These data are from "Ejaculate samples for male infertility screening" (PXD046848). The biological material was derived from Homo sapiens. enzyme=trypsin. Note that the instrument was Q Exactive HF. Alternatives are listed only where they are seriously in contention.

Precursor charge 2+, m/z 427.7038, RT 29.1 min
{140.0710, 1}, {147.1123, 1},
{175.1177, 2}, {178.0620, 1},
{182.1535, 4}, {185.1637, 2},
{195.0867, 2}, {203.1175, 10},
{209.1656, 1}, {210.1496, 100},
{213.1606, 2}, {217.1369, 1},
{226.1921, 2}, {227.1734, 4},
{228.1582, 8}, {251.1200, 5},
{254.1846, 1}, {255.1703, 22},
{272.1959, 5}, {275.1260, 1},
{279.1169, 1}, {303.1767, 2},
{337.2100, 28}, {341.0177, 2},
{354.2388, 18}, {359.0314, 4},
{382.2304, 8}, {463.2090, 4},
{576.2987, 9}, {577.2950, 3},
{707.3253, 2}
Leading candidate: FMLC(+57.02)AGR, probability 0.90
Modifications: carbamidomethylation on C4
Molecular formula: C36H59N11O9S2
Theoretical neutral mass: 853.3939 Da
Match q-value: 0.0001
Protein match: Prostate-specific antigen (KLK3, P07288)
Protein's organism: Homo sapiens
Neutral mass: 853.393 Da
Order not fixed by the main ion series: A5-G6
Fragment assignments:
ion	m/z
y1	175.1177
a2	251.1200
b2	279.1169
y3	303.1767
y4	463.2090
y5	576.2987
y6	707.3253